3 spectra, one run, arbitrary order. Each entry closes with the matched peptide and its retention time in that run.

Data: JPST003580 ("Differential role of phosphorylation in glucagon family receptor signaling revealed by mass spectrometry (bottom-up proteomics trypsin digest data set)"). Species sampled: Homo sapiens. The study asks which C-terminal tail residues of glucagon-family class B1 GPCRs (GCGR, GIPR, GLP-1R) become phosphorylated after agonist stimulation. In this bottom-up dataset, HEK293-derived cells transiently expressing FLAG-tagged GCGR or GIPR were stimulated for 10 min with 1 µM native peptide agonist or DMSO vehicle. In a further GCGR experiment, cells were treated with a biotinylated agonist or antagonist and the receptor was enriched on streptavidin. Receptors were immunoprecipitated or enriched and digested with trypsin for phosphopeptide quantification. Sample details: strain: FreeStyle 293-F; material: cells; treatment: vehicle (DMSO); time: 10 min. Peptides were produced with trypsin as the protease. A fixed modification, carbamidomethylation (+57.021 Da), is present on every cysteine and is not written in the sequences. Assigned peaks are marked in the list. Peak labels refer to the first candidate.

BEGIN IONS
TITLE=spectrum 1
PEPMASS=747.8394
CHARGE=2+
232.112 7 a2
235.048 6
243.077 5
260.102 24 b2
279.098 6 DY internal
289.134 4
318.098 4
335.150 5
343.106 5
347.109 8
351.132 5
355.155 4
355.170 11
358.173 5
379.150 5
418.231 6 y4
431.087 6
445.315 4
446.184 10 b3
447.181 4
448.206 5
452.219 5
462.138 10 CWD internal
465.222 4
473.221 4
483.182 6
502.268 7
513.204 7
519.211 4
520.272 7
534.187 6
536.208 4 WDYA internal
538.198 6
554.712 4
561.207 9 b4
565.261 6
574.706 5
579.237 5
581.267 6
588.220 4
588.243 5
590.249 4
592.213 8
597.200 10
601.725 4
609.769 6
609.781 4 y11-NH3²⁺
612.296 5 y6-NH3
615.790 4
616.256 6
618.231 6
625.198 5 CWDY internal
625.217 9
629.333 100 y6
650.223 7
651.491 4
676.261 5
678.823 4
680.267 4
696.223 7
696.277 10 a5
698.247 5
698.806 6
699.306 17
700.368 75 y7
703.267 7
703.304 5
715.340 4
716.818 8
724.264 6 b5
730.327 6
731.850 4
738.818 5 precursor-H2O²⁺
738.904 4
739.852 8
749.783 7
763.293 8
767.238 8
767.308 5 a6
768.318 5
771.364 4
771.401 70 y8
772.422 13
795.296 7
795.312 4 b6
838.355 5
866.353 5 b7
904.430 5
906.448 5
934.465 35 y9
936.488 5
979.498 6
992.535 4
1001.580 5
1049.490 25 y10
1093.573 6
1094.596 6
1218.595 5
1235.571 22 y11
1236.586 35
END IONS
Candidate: VCWDYAAPNATAR
Chance of being right: 99%
RT: 39.3 min

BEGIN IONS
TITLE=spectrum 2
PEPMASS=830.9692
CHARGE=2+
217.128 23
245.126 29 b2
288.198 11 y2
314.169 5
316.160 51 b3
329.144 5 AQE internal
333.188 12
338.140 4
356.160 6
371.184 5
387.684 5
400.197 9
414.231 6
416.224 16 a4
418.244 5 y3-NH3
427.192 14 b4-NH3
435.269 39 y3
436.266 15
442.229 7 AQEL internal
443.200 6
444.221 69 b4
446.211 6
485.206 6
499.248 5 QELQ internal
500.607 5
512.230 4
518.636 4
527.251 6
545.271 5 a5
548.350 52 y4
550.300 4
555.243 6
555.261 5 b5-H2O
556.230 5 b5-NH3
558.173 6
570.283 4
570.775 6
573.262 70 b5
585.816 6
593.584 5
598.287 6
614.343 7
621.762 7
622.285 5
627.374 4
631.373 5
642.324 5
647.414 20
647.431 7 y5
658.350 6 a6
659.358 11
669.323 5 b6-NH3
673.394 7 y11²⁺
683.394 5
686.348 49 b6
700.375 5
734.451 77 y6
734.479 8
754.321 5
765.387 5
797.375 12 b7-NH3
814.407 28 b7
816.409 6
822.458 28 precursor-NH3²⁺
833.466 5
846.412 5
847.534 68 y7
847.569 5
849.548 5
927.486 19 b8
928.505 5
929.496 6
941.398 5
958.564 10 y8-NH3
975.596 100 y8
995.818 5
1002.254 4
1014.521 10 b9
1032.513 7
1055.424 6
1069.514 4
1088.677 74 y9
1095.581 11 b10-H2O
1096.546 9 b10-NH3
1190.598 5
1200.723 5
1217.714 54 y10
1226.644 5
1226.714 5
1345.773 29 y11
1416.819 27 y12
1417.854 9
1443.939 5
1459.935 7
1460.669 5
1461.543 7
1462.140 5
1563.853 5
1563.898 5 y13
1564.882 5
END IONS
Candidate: PFAQELQLSVLFLR
Chance of being right: 99%
RT: 71.2 min

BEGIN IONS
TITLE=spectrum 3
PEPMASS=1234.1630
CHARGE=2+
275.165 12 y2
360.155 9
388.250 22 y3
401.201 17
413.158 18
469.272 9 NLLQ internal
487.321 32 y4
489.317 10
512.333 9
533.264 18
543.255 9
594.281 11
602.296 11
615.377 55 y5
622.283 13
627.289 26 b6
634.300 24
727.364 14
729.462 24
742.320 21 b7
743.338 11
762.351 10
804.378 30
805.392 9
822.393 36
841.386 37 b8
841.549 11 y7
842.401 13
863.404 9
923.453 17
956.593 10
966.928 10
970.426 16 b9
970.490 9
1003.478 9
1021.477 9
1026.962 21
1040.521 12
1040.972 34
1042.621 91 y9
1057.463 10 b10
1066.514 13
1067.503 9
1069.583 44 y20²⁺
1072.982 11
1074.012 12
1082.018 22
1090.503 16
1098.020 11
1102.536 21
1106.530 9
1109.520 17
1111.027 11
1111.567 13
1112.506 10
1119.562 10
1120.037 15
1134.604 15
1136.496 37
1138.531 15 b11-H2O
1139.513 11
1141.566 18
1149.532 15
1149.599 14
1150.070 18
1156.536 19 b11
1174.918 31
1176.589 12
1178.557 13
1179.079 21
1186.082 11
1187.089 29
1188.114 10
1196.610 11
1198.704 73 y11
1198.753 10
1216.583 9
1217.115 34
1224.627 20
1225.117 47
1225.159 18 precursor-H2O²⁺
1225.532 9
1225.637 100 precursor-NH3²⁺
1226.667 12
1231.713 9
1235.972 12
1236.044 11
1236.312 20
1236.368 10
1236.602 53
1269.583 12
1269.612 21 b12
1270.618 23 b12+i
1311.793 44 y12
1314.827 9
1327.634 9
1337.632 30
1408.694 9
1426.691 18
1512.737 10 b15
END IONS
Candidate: ISEPEADVESVLGVSNLLQVLQK
Chance of being right: 99%
RT: 73.0 min